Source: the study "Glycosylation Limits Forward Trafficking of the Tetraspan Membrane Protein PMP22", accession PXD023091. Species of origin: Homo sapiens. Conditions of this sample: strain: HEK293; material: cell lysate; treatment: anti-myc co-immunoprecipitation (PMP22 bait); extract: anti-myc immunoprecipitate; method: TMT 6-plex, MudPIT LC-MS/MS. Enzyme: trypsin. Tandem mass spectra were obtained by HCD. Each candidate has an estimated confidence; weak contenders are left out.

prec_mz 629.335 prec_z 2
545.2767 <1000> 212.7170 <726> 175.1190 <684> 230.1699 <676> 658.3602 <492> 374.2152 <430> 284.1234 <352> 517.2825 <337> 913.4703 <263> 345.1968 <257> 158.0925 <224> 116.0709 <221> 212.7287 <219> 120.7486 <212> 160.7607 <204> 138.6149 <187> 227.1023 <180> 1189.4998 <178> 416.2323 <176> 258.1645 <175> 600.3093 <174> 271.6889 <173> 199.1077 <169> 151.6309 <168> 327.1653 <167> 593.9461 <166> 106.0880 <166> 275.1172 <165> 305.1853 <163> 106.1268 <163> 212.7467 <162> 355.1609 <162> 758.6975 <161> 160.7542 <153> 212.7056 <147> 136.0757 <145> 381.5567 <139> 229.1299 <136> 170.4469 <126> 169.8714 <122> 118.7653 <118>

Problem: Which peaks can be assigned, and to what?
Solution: 175.1190 y1, 374.2152 y4, 600.3093 y6, 913.4703 y9, 345.1968 b1, 416.2323 b2, 545.2767 b3, 658.3602 b4, 158.0925 y1-17, 229.1299 y2-17, 517.2825 a3, 284.1234 PEG internal, 355.1609 PEGA internal, 230.1699 whole tag

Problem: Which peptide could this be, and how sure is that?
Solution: {"(tmt)-DAEIPEGAAR": "99%"}